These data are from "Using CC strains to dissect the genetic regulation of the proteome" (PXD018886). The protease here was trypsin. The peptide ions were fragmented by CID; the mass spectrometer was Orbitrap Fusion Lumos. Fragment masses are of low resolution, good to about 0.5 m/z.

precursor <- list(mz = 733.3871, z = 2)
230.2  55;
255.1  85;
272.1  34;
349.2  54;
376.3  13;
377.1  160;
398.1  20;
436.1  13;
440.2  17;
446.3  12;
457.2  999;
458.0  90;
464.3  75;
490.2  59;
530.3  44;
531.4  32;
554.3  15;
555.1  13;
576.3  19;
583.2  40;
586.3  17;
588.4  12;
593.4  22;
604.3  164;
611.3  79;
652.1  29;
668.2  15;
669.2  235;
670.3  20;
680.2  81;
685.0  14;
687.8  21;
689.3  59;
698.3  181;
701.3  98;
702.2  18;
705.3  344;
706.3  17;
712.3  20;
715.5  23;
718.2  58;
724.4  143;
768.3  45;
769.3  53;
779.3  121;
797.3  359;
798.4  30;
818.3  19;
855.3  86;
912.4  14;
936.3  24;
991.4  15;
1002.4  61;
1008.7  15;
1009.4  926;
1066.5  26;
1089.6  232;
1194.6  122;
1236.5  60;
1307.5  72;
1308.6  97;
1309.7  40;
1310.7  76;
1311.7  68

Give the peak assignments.
y2 (272.1), y4 (457.2), y6 (669.2), y7 (768.3), y8 (855.3), y9 (1002.4), y10 (1089.6), b1 (377.1), b2 (464.3), b3 (611.3), b4 (698.3), b5 (797.3), b7 (1009.4), b8 (1066.5), b9 (1194.6), y2-NH3 (255.1), b3-H2O (593.4), b4-H2O (680.2), b5-H2O (779.3), b7-H2O (991.4), a1 (349.2), a3 (583.2), a5 (769.3), prec-H2O++ (724.4), y4 13C (458.0), b5 13C (798.4)

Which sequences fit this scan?
[TMT6plex]-FSFSVPDGQPR
Confidence in the match: very high
Competing matches: none

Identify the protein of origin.
Cytochrome P450 2D26 (Cyp2d26, Q8CIM7), residues 467 to 477.

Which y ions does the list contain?
y2, y4, y6, y7, y8, y9 and y10.